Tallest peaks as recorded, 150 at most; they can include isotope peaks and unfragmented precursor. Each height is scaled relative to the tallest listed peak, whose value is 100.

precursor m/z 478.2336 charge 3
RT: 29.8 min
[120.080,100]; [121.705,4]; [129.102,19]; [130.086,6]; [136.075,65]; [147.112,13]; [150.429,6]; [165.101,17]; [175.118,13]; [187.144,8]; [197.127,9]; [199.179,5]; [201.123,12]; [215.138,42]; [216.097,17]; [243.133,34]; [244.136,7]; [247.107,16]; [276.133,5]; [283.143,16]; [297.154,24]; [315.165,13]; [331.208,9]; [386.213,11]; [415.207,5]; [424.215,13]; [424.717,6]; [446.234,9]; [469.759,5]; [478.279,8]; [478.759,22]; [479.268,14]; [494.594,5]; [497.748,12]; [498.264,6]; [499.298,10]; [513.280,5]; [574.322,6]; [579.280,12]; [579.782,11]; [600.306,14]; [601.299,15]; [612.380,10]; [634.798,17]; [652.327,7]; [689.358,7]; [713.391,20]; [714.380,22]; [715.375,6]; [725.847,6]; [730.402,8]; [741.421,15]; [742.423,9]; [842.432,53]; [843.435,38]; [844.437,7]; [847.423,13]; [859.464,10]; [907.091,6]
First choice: FQYFSADKDGVR (prob. 0.99)
Precursor mass error: +0.5 ppm | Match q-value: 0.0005 | Observed mass: 1431.679 Da
Annotation: imm. F (120.080); imm. Y (136.075); y11-NH3++ (634.798); y8++ (424.215); y1 (175.118); y8 (847.423); internal-ADK (315.165); y9++ (497.748); y10++ (579.280); y10++ M+1 (579.782); y3 (331.208); y4 (446.234); y6 (689.358); y8++ M+1 (424.717); b2 (276.133); y8-H2O++ (415.207)

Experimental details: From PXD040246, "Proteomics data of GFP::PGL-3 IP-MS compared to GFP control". This sample is of Caenorhabditis elegans origin. Conditions of this sample: material: embryos; treatment: heat stress (26 °C); extract: GFP-Trap immunoprecipitation. Digestion was done with trypsin. Spectra were acquired by HCD fragmentation; the instrument was Orbitrap Exploris 480.